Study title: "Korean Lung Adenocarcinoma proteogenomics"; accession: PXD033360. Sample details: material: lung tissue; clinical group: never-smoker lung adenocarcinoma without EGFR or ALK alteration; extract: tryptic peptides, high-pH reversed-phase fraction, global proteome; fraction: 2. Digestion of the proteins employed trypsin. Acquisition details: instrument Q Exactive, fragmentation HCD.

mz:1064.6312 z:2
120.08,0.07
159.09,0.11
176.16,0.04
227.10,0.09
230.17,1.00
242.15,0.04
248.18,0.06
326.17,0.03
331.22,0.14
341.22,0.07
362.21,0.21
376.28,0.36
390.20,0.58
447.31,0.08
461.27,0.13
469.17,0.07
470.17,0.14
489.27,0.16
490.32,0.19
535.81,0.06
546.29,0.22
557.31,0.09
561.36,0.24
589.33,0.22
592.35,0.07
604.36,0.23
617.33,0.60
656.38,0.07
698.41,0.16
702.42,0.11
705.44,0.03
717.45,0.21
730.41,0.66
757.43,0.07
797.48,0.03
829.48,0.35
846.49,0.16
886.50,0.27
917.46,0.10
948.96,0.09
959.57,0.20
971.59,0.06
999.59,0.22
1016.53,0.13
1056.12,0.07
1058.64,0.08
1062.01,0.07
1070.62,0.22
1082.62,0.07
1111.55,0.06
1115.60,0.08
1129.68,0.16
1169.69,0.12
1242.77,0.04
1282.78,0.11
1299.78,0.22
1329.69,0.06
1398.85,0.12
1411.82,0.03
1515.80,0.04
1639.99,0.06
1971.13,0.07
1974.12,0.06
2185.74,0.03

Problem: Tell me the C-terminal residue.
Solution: That is lysine (K).

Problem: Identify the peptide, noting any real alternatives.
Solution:
  (+229.16)-C(+57.02)VGALVGLAVLELNNK(+229.16) [0.99]

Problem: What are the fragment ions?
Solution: [(230.17, "tag ion"), (242.15, "int(GAL)"), (341.22, "int(VGAL)"), (362.21, "a1"), (376.28, "y1"), (390.20, "b1"), (461.27, "a2"), (489.27, "b2"), (490.32, "y2"), (546.29, "b3"), (589.33, "a4"), (604.36, "y3"), (617.33, "b4"), (702.42, "a5"), (717.45, "y4"), (730.41, "b5"), (829.48, "b6"), (846.49, "y5"), (886.50, "b7"), (959.57, "y6"), (971.59, "a8"), (999.59, "b8"), (1056.12, "precursor-NH3++"), (1058.64, "y7"), (1070.62, "b9"), (1129.68, "y8"), (1169.69, "b10"), (1242.77, "y9"), (1282.78, "b11"), (1299.78, "y10"), (1398.85, "y11"), (1411.82, "b12"), (1639.99, "y14")]

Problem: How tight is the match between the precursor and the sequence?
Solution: With a calculated m/z of 1064.6318, the error comes to -0.6 ppm.